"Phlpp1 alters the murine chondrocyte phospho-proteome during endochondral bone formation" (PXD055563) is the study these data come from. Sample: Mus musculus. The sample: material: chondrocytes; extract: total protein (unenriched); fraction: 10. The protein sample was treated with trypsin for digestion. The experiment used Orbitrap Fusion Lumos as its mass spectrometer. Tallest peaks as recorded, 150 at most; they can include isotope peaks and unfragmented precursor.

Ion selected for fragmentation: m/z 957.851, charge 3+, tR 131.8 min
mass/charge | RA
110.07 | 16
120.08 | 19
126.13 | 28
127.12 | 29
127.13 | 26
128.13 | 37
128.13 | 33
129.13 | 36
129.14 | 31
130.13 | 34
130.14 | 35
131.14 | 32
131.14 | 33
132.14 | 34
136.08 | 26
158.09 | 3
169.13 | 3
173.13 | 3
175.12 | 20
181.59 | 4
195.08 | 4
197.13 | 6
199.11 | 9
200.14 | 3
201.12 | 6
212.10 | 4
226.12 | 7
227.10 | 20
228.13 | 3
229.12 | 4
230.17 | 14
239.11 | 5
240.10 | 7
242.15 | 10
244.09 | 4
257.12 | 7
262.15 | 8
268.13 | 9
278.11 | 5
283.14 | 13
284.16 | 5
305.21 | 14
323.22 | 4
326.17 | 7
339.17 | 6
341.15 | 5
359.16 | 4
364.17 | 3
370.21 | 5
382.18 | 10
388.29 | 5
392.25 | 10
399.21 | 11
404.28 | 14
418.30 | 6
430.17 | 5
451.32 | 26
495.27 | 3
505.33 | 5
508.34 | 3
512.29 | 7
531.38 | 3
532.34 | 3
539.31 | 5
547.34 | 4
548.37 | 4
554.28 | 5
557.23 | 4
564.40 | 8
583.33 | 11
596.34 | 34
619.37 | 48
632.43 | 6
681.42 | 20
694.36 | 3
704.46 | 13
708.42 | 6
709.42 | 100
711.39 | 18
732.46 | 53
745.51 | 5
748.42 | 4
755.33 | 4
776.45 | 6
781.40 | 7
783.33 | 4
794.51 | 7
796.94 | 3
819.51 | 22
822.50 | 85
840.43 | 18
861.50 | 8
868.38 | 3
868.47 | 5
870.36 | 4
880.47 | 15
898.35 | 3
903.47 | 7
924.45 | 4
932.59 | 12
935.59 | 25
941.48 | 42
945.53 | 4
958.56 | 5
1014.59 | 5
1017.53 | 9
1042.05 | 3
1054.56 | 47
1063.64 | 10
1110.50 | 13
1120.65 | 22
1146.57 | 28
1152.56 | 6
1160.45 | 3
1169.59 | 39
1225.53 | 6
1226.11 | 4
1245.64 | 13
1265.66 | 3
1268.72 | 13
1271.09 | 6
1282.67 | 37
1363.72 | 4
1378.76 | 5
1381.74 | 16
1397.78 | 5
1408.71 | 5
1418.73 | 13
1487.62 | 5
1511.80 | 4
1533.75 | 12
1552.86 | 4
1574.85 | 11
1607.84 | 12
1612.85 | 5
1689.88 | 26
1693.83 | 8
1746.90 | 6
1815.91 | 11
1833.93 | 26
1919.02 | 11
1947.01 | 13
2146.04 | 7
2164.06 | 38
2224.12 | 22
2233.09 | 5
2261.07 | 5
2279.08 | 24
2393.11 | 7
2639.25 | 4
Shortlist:
- (tmtpro)-VTNIPQGM(ox)VTDQFGMIGLLTFIR - 90%
Modified residues: a TMTpro tag on the N-terminus and oxidation on M8 | Formula: C123[13C]7H212N30[15N]2O36S2 | Intensity explained: 32% | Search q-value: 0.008 | Taxon: Mus musculus | Neutral mass: 2870.531 Da
Fragment ions:
- y1, 175.12
- y7, 819.51
- y8, 932.59
- y10, 1120.65
- b1, 404.28
- b2, 505.33
- b3, 619.37
- b4, 732.46
- b7, 1014.59
- y1-NH3, 158.09
- y12-NH3, 1378.76
- y22-NH3²⁺, 1226.11
- a4, 704.46
- immonium F, 120.08
- cleaved tag, 305.21
- tag reporter, 126.13
- tag reporter, 127.12
- tag reporter, 127.13
- tag reporter, 128.13
- tag reporter, 128.13
- tag reporter, 129.13
- tag reporter, 129.14
- tag reporter, 130.13
- tag reporter, 130.14
- tag reporter, 131.14
- tag reporter, 131.14
- tag reporter, 132.14